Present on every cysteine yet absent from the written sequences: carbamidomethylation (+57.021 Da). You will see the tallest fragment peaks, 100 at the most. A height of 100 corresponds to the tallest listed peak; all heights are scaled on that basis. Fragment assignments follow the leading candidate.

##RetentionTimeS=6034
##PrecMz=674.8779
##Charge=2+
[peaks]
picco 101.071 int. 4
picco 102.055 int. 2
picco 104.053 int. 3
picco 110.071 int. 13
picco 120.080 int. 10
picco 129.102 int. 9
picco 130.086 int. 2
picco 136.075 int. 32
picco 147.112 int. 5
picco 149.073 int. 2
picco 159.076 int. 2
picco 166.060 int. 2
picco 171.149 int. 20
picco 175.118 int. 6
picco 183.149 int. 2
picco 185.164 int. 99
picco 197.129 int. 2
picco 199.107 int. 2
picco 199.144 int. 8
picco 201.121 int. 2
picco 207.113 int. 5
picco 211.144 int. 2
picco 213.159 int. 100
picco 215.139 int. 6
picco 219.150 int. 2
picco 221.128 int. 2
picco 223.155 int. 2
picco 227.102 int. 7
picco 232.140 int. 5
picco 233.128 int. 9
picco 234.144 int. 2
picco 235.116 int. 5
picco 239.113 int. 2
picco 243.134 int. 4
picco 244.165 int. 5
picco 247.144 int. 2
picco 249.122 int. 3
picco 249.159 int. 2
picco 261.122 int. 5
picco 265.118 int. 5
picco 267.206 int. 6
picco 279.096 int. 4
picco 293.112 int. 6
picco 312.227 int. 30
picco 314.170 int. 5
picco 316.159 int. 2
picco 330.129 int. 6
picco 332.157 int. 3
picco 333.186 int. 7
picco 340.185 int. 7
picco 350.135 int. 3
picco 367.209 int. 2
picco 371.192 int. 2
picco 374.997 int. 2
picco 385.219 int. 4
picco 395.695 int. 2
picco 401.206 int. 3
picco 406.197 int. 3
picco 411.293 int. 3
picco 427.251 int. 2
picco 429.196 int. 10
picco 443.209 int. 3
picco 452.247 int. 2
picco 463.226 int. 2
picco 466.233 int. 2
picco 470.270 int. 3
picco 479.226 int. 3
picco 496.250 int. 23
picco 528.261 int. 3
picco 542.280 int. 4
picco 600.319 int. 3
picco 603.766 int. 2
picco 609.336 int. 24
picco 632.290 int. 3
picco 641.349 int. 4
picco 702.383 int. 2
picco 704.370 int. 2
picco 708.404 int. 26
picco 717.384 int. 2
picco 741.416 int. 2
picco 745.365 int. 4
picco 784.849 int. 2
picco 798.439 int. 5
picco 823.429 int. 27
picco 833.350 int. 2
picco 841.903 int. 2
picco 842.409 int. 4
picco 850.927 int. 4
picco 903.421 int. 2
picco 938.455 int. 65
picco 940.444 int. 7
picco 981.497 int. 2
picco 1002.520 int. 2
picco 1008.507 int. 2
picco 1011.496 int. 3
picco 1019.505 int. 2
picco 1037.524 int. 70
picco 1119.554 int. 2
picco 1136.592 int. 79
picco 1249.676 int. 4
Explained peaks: y1 +R = 175.118, y2 +G = 232.140, y3 +T = 333.186, y4 +Y = 496.250, y5 +L = 609.336, y6 +V = 708.404, y7 +D = 823.429, y8 +D = 938.455, y9 +V = 1037.524, y10 +V = 1136.592, y11 +I = 1249.676, b2 +VI = 213.159, b3 +V = 312.227, b4 +V = 411.293, b6 +DD = 641.349, y3-NH3 = 316.159, y4-NH3 = 479.226, y9-H2O = 1019.505, a2 = 185.164, TG internal = 159.076, VV-CO internal = 171.149, VV internal = 199.144, YT internal = 265.118, VVD internal = 314.170, VDD internal = 330.129, IVVD internal = 427.251, VVDD internal = 429.196, DDVL internal = 443.209, imm Y = 136.075
Sequence: VIVVDDVLYTGR (0.99)
Chemical formula: C61H101N15O19; Calculated mass: 1347.7398 Da; Precursor mass error: +1.1 ppm; Matched intensity: 73%; Source protein: Bifunctional protein PyrR (pyrR, A0ABM5LW33); Residues: 101-112; Taxon: Bacillus atrophaeus

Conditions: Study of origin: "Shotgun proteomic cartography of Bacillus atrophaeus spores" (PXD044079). Source species: Bacillus atrophaeus ATCC 9372. Sample details: strain: ATCC 9372; material: spores; extract: SDS-PAGE single band, trypsin digest. Protein digestion was performed with trypsin. Tandem mass spectra were obtained on Q Exactive HF.